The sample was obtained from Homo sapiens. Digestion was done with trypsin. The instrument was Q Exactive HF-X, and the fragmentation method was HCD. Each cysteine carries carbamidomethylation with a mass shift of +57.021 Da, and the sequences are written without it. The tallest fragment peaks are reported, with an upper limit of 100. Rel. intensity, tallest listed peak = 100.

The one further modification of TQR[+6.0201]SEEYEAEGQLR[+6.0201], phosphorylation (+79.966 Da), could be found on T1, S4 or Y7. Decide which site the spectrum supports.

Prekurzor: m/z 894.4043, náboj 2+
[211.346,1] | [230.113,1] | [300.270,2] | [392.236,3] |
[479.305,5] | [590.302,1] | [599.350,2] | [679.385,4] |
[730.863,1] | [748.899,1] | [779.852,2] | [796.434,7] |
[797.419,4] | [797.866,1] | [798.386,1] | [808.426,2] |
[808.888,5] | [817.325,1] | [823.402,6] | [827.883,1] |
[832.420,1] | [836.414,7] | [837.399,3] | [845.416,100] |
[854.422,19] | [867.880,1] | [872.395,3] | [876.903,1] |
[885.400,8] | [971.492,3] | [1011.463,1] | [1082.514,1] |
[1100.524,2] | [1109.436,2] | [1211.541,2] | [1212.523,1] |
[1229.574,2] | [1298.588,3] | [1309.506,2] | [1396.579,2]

Site assignment: S4 (TQR[+6.0201]S[+79.9663]EEYEAEGQLR[+6.0201]). A modification at S4 accounts for b(2) at 230.113, b(3) at 392.236 and y(12)++ at 779.852, whereas one at T1 does not. y(8) at 971.492, y(9) at 1100.524 and y(10) at 1229.574: consistent with S4, not with Y7.

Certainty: almost certain
Labelled peaks: 479.305: y(4) | 679.385: y(6) | 808.426: y(7) | 971.492: y(8) | 1100.524: y(9) | 1229.574: y(10) | 1396.579: y(11) | 779.852: y(12)++ | 230.113: b(2) | 392.236: b(3) | 817.325: b(6) | 1109.436: b(8) | 1309.506: b(10) | 1082.514: y(9)-H2O | 1298.588: y(11)-H3PO4 | 730.863: y(12)-H3PO4++ | 590.302: b(5)-H3PO4 | 1011.463: b(8)-H3PO4 | 1211.541: b(10)-H3PO4 | 845.416: precursor-H3PO4++ | 885.400: precursor-H2O++